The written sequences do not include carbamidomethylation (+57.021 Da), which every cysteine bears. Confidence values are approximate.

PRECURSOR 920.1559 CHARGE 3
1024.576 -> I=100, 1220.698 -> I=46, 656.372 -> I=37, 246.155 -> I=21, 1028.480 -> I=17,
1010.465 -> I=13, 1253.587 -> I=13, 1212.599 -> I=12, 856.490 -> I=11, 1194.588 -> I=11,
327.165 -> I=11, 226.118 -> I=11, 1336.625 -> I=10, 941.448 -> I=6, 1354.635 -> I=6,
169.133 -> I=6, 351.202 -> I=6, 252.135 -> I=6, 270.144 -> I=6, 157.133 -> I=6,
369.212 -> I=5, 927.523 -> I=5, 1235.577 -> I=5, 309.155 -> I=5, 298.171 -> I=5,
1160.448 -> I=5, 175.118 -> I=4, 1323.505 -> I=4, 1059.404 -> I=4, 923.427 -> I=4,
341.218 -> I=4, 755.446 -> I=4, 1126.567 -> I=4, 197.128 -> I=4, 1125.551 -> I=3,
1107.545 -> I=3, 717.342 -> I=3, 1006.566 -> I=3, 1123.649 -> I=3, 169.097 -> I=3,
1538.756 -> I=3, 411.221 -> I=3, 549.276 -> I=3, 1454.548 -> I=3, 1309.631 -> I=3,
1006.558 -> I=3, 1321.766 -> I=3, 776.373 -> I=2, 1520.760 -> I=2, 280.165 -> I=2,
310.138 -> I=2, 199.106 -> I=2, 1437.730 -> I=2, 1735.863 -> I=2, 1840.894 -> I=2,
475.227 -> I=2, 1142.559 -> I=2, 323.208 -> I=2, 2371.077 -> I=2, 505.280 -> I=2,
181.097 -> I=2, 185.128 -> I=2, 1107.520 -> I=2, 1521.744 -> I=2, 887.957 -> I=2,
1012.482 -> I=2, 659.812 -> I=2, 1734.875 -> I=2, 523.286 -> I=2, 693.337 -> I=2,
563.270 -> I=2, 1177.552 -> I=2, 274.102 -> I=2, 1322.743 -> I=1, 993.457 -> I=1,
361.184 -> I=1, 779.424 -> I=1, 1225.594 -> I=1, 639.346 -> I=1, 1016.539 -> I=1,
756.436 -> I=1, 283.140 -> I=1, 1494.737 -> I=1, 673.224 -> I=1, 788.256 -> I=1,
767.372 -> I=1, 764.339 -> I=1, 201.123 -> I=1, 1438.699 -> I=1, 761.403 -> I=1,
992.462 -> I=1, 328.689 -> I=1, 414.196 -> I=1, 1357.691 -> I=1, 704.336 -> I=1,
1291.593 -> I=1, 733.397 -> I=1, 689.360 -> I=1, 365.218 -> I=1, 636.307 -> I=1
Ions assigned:
y1 +R: 175.118
y2 +A: 246.155
y3 +D: 361.184
y3++: 181.097
y5++ +VV: 280.165
y6 +P: 656.372
y6++: 328.689
y7 +V: 755.446
y8 +T: 856.490
y9 +A: 927.523
y10 +P: 1024.576
y11 +V: 1123.649
y12 +P: 1220.698
b2 +AI: 185.128
b7: 733.397
b11: 1125.551
b12 +S: 1212.599
b14 +PQ: 1437.730
b15 +T: 1538.756
b17 +PV: 1734.875
y6-NH3: 639.346
y7-H2O++: 369.212
y10-H2O: 1006.566
b4-H2O: 365.218
b11-H2O: 1107.545
b12-H2O: 1194.588
b15-H2O: 1520.760
b15-NH3: 1521.744
a2: 157.133
PA internal: 169.097
PV-CO internal: 169.133
PV internal: 197.128
PT internal: 199.106
TV internal: 201.123
PQ internal: 226.118
PAT-H2O internal: 252.135
PAT internal: 270.144
PQT-H2O internal: 309.155
PQT internal: 327.165
PVVD internal: 411.221
SPQT internal: 414.196
PQTPV internal: 523.286
PTVNH internal: 549.276
PTVNHS internal: 636.307
Sequence: AIPTVNHSGTFSPQTPVPATVPVVDAR
Probability correct: 0.99
Modified residues: none
Chemical formula: C123H196N34O38
Theoretical neutral mass: 2757.4450 Da
Bond coverage: 16 of 26
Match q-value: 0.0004
Stretches of unproven order: A1-I2, P3-H7, S8-F11, P13-Q14

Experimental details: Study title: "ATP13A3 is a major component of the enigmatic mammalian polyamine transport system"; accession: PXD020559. Species sampled: Cricetulus griseus. The proteins were cleaved with trypsin. The peptides were measured on Q Exactive HF. Fragment m/z values are singly charged equivalents where a charge could be assigned, and as recorded otherwise.